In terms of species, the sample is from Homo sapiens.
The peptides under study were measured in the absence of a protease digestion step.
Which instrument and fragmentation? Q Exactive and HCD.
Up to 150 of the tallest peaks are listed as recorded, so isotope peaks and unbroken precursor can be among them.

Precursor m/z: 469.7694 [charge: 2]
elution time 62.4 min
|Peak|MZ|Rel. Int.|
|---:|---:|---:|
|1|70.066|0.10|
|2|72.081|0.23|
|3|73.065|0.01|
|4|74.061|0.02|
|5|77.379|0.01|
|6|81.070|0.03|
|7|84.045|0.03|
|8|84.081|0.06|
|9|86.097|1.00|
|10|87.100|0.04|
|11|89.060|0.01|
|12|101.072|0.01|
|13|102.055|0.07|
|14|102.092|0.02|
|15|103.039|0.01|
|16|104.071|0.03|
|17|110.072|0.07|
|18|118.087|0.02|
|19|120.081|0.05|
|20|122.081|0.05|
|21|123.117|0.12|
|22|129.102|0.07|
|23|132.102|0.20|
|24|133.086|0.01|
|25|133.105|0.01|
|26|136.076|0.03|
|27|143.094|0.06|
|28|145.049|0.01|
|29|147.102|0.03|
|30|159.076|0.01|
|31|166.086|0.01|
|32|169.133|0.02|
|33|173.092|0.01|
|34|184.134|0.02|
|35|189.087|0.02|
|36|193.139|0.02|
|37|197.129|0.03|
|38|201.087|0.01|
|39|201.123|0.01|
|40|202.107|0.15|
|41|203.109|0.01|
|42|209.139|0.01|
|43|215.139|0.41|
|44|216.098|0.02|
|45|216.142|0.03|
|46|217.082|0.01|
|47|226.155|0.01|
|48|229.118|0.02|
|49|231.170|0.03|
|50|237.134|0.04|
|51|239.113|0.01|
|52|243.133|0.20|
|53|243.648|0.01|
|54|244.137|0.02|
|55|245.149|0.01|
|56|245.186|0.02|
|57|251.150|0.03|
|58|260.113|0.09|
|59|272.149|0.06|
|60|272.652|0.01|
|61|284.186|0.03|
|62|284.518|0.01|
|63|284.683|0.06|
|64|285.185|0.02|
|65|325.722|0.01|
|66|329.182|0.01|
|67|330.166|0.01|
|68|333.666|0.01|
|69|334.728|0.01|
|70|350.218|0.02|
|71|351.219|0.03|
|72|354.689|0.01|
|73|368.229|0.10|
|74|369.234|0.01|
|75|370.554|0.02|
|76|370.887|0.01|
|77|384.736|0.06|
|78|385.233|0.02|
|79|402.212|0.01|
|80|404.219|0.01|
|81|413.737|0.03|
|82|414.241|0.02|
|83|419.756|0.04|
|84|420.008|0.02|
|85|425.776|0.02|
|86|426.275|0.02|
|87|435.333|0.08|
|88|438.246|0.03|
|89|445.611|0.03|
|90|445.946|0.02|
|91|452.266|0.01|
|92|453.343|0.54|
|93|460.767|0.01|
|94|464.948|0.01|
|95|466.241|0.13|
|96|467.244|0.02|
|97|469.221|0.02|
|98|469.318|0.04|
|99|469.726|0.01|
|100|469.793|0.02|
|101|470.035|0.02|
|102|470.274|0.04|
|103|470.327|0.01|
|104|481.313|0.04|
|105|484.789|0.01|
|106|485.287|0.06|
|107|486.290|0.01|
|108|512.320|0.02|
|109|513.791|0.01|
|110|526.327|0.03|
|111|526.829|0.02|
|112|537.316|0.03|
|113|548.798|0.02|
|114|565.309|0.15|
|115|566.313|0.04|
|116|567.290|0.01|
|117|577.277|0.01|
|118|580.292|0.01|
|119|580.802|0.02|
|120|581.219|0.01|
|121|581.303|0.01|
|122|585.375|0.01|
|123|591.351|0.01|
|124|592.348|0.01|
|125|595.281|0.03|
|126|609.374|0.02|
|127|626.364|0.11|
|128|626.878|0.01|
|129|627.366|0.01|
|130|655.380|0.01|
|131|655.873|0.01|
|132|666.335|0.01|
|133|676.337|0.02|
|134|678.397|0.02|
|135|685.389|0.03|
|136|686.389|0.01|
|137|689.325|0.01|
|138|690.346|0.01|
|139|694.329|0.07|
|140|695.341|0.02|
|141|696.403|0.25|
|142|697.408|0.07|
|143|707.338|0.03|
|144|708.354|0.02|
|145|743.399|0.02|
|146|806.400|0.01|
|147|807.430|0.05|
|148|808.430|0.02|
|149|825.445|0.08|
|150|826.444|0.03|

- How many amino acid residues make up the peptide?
  8 amino acid residues.

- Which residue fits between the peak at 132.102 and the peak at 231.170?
  Difference 99.068, in line with valine (V) (residue mass 99.068).

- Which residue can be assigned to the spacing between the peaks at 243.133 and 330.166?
  Delta = 87.033; match: serine (S) (residue mass 87.032).

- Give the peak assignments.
  86.097 imm(L/I); 215.139 a2; 696.403 y6; 72.081 imm(V); 243.133 b2; 132.102 y1; 466.241 internal SQLH; 368.229 y3; 825.445 y7; 110.072 imm(H); 697.408 y6 iso1; 102.055 imm(E); 807.430 b7; 87.100 imm(L/I) iso1; 237.134 internal HV; 481.313 y4; 84.045 imm(E-H2O); 231.170 y2; 251.150 internal LH; 826.444 y7 iso1; 216.142 a2 iso1; 350.218 y3-H2O; 467.244 internal SQLH iso1; 189.087 internal ES-CO; 244.137 b2 iso1; 216.098 internal SQ; 808.430 b7 iso1; 678.397 y6-H2O; 609.374 y5; 101.072 imm(Q); 354.689 b6++; 460.767 parent-H2O++; 217.082 internal ES; 592.348 y5-NH3; 369.234 y3 iso1; 133.105 y1 iso1; 330.166 b3; 329.182 internal SQL; 404.219 b7++; 209.139 internal HV-CO

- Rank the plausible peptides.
  LESQLHVL
Assignment confidence: 99%
Alternatives: none in contention

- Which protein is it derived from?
  TRAF3-interacting JNK-activating modulator (TRAF3IP3, Q9Y228), residues 339 to 346.

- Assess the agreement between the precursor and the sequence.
  m/z calculated: 469.7689. Resulting error: +1.0 ppm.

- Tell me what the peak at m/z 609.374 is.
  m/z 609.374 is y5: the last 5 residues (QLHVL), charge 1+.

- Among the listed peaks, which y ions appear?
  y1, y2, y3, y4, y5, y6 and y7.